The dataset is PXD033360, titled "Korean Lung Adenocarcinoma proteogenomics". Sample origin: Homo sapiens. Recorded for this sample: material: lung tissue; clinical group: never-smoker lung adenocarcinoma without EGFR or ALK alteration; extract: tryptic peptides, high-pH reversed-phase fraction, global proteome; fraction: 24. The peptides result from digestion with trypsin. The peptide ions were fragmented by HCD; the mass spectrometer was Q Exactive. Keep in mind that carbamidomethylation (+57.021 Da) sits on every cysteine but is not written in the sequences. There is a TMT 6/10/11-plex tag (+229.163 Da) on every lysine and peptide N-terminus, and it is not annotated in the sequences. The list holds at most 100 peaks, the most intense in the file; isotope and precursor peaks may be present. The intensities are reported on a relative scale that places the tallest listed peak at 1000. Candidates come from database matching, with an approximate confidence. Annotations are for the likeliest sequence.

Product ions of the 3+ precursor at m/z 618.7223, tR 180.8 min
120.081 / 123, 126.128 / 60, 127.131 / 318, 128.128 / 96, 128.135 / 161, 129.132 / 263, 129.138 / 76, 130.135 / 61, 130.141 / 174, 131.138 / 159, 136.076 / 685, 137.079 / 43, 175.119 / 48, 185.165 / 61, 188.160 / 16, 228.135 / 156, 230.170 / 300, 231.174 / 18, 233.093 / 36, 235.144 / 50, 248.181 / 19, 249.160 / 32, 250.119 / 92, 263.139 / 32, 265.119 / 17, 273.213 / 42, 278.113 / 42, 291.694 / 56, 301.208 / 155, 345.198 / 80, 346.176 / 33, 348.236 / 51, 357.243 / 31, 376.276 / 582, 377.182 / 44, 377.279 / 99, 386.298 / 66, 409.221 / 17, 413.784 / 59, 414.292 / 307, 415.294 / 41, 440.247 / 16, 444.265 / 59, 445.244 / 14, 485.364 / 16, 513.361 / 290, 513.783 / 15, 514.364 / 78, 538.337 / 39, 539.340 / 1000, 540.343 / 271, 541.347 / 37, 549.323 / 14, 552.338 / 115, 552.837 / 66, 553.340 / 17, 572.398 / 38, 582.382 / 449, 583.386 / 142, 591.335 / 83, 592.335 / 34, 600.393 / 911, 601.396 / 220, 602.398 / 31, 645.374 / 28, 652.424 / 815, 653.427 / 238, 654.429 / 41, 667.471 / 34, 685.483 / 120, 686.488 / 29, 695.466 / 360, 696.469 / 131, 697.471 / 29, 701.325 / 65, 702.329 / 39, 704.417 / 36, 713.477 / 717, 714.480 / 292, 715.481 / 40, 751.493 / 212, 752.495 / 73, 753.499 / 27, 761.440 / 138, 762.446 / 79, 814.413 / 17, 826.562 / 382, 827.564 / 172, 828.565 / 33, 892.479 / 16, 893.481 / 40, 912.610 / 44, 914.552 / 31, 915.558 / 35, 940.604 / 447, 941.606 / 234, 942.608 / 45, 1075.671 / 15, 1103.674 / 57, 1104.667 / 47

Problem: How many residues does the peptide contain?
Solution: Number of residues: 12.

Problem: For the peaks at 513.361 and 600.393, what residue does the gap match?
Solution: The gap is 87.032, which matches serine (S), residue mass 87.032.

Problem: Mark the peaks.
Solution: 376.276 y1, 539.340 y2, 652.424 y3, 751.493 y4, 914.552 y5, 301.208 b1, 414.292 b2, 513.361 b3, 600.393 b4, 713.477 b5, 826.562 b6, 940.604 b7, 1103.674 b8, 582.382 b4-H2O, 695.466 b5-H2O, 273.213 a1, 386.298 a2, 485.364 a3, 572.398 a4, 685.483 a5, 912.610 a7, 1075.671 a8, 228.135 LN internal, 235.144 YV-CO internal, 250.119 NY-CO internal, 263.139 YV internal, 278.113 NY internal, 377.182 NYV internal, 136.076 imm(Y), 230.170 tag ion, 126.128 reporter, 127.131 reporter, 128.128 reporter, 128.135 reporter, 129.132 reporter, 129.138 reporter, 130.135 reporter, 130.141 reporter, 131.138 reporter, 137.079 imm(Y) 13C, 231.174 tag ion 13C, 377.279 y1 13C, 415.294 b2 13C, 514.364 b3 13C, 540.343 y2 13C, 541.347 y2 13C2, 583.386 b4-H2O 13C, 601.396 b4 13C, 602.398 b4 13C2, 653.427 y3 13C, 654.429 y3 13C2, 686.488 a5 13C, 696.469 b5-H2O 13C, 697.471 b5-H2O 13C2, 714.480 b5 13C, 715.481 b5 13C2, 752.495 y4 13C, 753.499 y4 13C2, 827.564 b6 13C, 828.565 b6 13C2, 915.558 y5 13C, 941.606 b7 13C, 942.608 b7 13C2

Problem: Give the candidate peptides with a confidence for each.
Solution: AIVSILNYVIYK 99%

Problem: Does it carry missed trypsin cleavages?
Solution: No site was missed.

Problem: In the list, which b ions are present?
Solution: b1, b2, b3, b4, b5, b6, b7 and b8.

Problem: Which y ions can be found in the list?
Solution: y1, y2, y3, y4 and y5.

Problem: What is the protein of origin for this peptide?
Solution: Protein mono-ADP-ribosyltransferase PARP9 (PARP9, Q8IXQ6), residues 216 to 227.